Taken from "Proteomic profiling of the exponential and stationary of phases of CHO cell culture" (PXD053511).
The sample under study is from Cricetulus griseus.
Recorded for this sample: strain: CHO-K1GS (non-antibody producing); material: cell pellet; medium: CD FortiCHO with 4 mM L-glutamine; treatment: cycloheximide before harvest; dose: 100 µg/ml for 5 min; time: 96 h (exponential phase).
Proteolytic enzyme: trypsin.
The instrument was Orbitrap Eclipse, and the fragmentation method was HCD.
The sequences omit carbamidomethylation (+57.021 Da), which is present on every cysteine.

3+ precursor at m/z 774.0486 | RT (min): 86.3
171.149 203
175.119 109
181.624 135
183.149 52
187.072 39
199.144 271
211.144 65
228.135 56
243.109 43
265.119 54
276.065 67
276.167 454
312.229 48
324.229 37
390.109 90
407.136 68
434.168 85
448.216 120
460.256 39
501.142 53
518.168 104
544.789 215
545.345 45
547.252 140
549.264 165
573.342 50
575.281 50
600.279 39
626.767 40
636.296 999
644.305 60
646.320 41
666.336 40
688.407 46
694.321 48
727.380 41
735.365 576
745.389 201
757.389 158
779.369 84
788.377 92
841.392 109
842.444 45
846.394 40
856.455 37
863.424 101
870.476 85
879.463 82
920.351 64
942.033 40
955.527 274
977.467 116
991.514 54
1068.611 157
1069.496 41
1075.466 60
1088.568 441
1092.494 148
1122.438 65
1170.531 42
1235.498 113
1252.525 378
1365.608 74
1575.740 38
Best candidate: VVIGGFGDPLICDNQVSTGDTR - 99%
Mods: only the fixed ones | Elemental formula: C98H158N28O35S | Monoisotopic mass: 2319.1165 Da | Explained intensity: 70% | Backbone bonds with an ion: 16 of 21 | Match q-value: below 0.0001 | Precursor neutral mass: 2319.124 Da | Order taken from the database: G4-F6, G7-D8, G19-D20
Annotation: {"y6": 636.296, "y7": 735.365, "y2": 276.167, "y11": 1252.525, "b10": 955.527, "b2": 199.144, "a2": 171.149, "b8": 745.389, "y5": 549.264, "b11": 1068.611, "y10": 1092.494, "y4": 448.216, "y9": 977.467, "y11-17": 1235.498, "y1": 175.119, "int. CDNQ": 518.168, "y8": 863.424, "y14^2": 788.377, "int. CDN": 390.109, "y14-18^2": 779.369, "y12": 1365.608, "int. CD": 276.065, "int. PL": 211.144, "y10-17": 1075.466, "int. QV": 228.135, "int. PL-28": 183.149, "b6": 573.342, "b3": 312.229, "b9": 842.444, "a6": 545.345, "int. NQ": 243.109, "b8-18": 727.380, "y11^2": 626.767, "y8-17": 846.394, "y14": 1575.740, "int. PLI": 324.229}
Probably co-isolated: DAESSTAEEMALPSDTPMVLTK [z=3] - b2 187.072, y6 688.407, b9 920.351, y9 991.514, y10 1088.568